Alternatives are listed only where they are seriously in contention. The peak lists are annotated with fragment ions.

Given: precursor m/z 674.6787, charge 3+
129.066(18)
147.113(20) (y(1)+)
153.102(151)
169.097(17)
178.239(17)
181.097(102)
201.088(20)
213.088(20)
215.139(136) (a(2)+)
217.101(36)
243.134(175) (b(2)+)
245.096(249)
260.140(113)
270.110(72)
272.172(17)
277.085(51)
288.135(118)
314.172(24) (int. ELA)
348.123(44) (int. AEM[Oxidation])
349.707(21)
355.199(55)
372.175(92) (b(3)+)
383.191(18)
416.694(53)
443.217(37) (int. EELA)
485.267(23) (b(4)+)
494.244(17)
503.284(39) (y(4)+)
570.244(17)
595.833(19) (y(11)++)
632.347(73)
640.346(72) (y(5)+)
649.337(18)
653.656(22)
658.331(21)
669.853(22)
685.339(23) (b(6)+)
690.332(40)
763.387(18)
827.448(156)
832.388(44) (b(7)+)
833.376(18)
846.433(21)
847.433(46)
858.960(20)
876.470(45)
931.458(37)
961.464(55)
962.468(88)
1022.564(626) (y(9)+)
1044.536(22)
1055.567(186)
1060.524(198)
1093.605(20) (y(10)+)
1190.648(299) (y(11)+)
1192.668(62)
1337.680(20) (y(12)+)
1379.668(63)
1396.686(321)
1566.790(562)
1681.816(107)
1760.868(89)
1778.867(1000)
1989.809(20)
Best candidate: IEELAEM[Oxidation]PAPTAIHENIK
Chance of being right: 99%
Modified residues: oxidation on M7 | Mass error: +0.2 ppm | Cleavages seen: 10 of 17 | Protein match: 39S ribosomal protein L37, mitochondrial (LOC113504867, A0A7E5WS78) | Protein positions: 118-135 | Taxon: Trichoplusia ni | Residues whose order the peaks leave open: I1-E2, A5-E6, P10-I13, E15-I17

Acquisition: The study's record names Spodoptera frugiperda and Trichoplusia ni. Conditions of this sample: strain: High Five; material: cells; extract: tryptic peptides, high pH reversed-phase prefractionated; method: MaxQuant Andromeda peak list, HCD FTMS. Proteins were proteolysed with trypsin. Peaks come from MaxQuant's processed lists, in which most multiply charged fragments are given as 1+.